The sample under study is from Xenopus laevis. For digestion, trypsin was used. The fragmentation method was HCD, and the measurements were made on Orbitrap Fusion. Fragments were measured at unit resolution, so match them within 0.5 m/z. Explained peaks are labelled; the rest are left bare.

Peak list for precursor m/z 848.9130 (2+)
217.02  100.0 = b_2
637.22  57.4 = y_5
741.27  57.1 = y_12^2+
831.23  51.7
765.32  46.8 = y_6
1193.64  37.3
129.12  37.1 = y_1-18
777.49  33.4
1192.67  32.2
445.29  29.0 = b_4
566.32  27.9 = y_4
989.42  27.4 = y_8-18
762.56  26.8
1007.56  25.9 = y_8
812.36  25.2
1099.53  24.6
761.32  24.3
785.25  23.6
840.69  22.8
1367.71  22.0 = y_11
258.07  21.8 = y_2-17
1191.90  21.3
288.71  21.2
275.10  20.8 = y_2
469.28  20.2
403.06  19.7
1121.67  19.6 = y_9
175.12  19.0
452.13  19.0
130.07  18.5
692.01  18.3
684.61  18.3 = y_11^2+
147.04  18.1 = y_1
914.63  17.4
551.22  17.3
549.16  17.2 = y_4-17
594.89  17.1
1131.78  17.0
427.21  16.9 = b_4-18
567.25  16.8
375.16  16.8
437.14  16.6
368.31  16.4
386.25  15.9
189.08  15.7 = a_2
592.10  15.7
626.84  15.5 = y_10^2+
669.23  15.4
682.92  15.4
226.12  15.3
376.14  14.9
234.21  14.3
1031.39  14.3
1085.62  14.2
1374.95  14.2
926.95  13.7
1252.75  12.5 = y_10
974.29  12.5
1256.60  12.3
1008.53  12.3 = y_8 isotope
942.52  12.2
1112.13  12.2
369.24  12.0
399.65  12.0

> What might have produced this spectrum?
SEIDMNEIKAQYQK
Reliability: very strong, 98%

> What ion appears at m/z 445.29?
The signal at m/z 445.29 is annotated b_4: the first 4 residues (SEID), charge 1+.

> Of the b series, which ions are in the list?
b2 and b4.